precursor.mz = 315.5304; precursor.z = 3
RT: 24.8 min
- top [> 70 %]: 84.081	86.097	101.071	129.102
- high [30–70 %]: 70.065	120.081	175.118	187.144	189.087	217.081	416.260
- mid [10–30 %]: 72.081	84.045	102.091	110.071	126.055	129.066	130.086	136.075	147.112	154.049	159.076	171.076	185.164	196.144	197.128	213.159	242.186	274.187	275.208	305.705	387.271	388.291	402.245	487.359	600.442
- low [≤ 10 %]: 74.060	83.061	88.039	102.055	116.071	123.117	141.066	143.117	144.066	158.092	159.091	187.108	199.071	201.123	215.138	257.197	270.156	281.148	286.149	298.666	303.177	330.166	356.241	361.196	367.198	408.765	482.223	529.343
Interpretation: GASEIVLKK, near certain
Mods: none
Formula: C42H77N11O13
Share of listed intensity explained: 47%
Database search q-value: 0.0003
Source protein: Calcium-transporting ATPase (MEDL_42042, A0A8S3TCB2)
Location: 610-618
Precursor neutral mass: 943.569 Da
Matched peaks:
mz,ion
72.08,immonium V
74.06,y1²⁺
84.05,immonium E-H2O
84.08,immonium K-NH3
86.10,immonium L/I
101.07,a2
102.06,immonium E
129.07,b2
129.10,y1-H2O
130.09,y1-NH3
147.11,y1
257.20,y2-H2O
275.21,y2
330.17,internal SEI
356.24,y6-H2O²⁺
388.29,y3
408.77,y7²⁺
487.36,y4
600.44,y5

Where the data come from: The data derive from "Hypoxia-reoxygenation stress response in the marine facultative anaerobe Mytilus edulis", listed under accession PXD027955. Material from Mytilus edulis was analysed. Sample details: material: digestive gland mitochondria; extract: phosphoprotein enrichment; treatment: hypoxia-reoxygenation (10 min anoxia, 15 min reoxygenation). Digestion was done with trypsin. Measurements were performed with Q Exactive as the instrument.